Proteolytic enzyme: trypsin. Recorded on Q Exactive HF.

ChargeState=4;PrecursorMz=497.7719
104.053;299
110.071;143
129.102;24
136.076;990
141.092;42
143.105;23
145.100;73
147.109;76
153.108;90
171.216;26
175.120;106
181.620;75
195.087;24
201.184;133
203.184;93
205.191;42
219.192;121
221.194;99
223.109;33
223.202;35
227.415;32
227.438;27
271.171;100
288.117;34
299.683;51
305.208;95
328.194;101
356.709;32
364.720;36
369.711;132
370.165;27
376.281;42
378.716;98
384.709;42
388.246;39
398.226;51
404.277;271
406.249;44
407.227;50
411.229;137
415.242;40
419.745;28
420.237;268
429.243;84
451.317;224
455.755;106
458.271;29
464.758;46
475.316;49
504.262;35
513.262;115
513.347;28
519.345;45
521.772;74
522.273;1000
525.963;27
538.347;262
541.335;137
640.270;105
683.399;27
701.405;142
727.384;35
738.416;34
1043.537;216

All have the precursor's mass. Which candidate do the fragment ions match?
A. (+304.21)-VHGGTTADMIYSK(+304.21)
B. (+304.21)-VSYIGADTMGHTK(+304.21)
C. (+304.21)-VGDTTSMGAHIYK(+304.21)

Answer: A
Matching b and y ions: 13 for A, 2 for B and 2 for C.

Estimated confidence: 99%
Assigned peaks: 522.27 -> b8²⁺ | 136.08 -> imm Y | 104.05 -> imm M | 404.28 -> b1 | 420.24 -> b6-H2O²⁺ | 538.35 -> y2 | 451.32 -> y1 | 1043.54 -> b8 | 110.07 -> imm H | 701.41 -> y3 | 541.34 -> b2 | 369.71 -> b5-H2O²⁺ | 513.26 -> b8-H2O²⁺ | 455.76 -> b7-H2O²⁺ | 328.19 -> b4²⁺ | 271.17 -> b2²⁺ | 378.72 -> b5²⁺ | 305.21 -> intact tag | 429.24 -> b6²⁺ | 521.77 -> y6-H2O²⁺ | 299.68 -> b3²⁺ | 464.76 -> b7²⁺ | 376.28 -> a1 | 288.12 -> internal TAD | 738.42 -> b5-H2O | 513.35 -> a2 | 683.40 -> y3-H2O | 195.09 -> internal HG